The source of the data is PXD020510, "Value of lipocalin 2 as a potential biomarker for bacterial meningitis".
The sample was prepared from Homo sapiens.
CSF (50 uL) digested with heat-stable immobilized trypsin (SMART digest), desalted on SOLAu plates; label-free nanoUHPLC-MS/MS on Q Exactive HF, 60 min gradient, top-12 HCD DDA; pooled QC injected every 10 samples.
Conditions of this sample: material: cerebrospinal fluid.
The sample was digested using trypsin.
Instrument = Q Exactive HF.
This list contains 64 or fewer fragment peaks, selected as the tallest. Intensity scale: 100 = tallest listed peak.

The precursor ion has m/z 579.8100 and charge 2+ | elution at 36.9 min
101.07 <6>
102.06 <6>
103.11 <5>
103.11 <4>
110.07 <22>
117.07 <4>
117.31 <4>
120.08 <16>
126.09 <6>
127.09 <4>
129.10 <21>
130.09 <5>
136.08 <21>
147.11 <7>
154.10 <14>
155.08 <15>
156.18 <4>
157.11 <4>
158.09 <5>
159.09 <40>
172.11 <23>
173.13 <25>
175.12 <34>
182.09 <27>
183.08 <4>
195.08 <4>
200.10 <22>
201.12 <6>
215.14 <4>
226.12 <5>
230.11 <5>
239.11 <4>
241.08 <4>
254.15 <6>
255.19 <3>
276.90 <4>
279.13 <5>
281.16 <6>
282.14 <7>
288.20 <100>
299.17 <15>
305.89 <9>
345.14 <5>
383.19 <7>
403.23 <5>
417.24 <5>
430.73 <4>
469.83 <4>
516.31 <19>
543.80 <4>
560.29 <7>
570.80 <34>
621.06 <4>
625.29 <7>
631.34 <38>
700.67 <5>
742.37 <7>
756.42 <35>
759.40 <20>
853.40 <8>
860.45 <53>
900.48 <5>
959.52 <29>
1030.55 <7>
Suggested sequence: QAVTQDLDLR
Certainty: almost certain
Precursor error: +1.2 ppm
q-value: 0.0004
From protein: Reelin (RELN, P78509)
Residues: 2936-2945
Organism: Homo sapiens
Stretches of unproven order: none
Fragment assignments:
101.07 a1+
157.11 y1-H2O+
158.09 y1-NH3+
172.11 a2+
173.13 int VT-CO
175.12 y1+
182.09 b2-H2O+
183.08 b2-NH3+
200.10 b2+
201.12 int VT
230.11 int TQ
281.16 b3-H2O+
282.14 b3-NH3+
288.20 y2+
299.17 b3+
345.14 int TQD
383.19 b4-NH3+
403.23 y3+
430.73 y7++
516.31 y4+
570.80 parent-H2O++
625.29 b6-H2O+
631.34 y5+
742.37 y6-NH3+
759.40 y6+
853.40 b8-H2O+
860.45 y7+
959.52 y8+
1030.55 y9+